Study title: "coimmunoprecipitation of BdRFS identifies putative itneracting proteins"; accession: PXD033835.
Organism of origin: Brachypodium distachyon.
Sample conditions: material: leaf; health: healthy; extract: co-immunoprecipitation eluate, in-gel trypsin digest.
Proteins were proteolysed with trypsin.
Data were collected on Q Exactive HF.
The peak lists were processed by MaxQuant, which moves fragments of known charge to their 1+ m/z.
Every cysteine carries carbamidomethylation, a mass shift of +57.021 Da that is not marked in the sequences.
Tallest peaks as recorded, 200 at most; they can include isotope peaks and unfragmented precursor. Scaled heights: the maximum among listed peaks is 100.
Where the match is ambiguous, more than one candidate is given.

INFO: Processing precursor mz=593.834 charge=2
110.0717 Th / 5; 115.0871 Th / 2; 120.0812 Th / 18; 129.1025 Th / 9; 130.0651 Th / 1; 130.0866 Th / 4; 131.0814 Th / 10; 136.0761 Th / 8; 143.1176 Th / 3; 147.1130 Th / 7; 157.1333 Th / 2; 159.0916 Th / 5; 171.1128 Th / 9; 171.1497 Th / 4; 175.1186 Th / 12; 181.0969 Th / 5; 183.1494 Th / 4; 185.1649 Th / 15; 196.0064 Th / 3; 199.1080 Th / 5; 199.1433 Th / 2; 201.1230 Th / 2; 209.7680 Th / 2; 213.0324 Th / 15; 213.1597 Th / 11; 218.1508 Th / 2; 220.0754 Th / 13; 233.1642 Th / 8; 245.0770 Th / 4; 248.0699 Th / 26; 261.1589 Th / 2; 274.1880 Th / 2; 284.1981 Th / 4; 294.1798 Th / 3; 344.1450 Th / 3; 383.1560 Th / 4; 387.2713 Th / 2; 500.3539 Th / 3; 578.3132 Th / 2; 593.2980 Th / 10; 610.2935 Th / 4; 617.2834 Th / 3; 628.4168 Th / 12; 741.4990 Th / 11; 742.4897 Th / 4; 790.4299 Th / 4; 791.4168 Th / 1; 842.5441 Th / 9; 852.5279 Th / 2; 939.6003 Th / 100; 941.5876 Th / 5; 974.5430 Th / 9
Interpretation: SCPTLQLIVR (prob. 99%)
Mods: only the fixed ones
Elemental formula: C51H91N15O15S
Bonds covered: 8 of 9
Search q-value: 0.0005
Order not fixed by the main ion series: S1-C2
Peak assignments: y_8 = 939.6003, b_2 = 248.0699, int(IV-CO) = 185.1649, a_2 = 220.0754, y_1 = 175.1186, y_5 = 628.4168, y_6 = 741.4990, int(IV) = 213.1597, y_7 = 842.5441, int(PT-CO) = 171.1128, int(PT) = 199.1080, int(PT-H2O) = 181.0969, y_4 = 500.3539, y_2 = 274.1880, y_3 = 387.2713